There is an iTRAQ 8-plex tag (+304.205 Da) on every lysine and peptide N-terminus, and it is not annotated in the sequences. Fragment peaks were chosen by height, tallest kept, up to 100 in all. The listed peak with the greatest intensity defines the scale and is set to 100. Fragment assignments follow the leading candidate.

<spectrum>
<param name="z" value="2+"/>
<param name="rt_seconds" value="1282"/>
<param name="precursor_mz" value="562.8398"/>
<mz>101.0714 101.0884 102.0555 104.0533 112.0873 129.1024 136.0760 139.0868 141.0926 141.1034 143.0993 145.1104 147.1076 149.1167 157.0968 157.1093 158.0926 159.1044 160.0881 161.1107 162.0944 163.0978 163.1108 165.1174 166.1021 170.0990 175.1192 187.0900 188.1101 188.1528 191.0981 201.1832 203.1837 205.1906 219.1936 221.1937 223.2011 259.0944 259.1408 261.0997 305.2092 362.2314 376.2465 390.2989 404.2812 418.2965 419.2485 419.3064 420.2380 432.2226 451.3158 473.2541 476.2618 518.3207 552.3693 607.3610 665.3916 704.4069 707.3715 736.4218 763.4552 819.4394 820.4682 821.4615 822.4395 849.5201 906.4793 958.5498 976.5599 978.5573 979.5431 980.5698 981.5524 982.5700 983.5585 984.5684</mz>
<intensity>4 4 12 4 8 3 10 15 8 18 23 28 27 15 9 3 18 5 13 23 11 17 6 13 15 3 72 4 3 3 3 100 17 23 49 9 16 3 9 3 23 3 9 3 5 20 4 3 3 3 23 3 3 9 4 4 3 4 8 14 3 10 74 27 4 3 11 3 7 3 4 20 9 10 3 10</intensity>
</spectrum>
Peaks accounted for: 175.12 -> y1 +R, 607.36 -> y5, 763.46 -> y7 +GV, 362.23 -> b1 +G, 419.25 -> b2 +G, 518.32 -> b3 +V, 665.39 -> b4 +F, 736.42 -> b5 +A, 849.52 -> b6 +I, 157.11 -> y1-H2O, 158.09 -> y1-NH3, 259.14 -> y2-NH3, 112.09 -> imm R-NH3
Proposed peptide: GGVFAITR
Confidence: strong, 90%
Mods: only the fixed ones; Elemental formula: C44[13C]7H85N14[15N]O13; Precursor error: -0.5 ppm; Share of listed intensity explained: 16%; Backbone bonds with an ion: 7 of 7; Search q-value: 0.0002; Protein: NADH dehydrogenase [ubiquinone] 1 beta subcomplex subunit 6 (A0A3Q1GNE7); Protein positions: 67-74; Protein's organism: Acanthochromis polyacanthus; Order not fixed by the main ion series: none

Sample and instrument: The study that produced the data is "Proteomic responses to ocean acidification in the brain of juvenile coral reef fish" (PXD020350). Derived from Acanthochromis polyacanthus. Sample conditions: material: whole brain; time: juvenile, 5 weeks old; extract: protein, tryptic peptides, SCX fractionated; mixed channels: control and elevated CO2 (short-term, long-term, inter-generational) for sensitive and tolerant parental phenotypes. Proteins were subjected to digestion with trypsin. Mass spectrometer used: Q Exactive HF.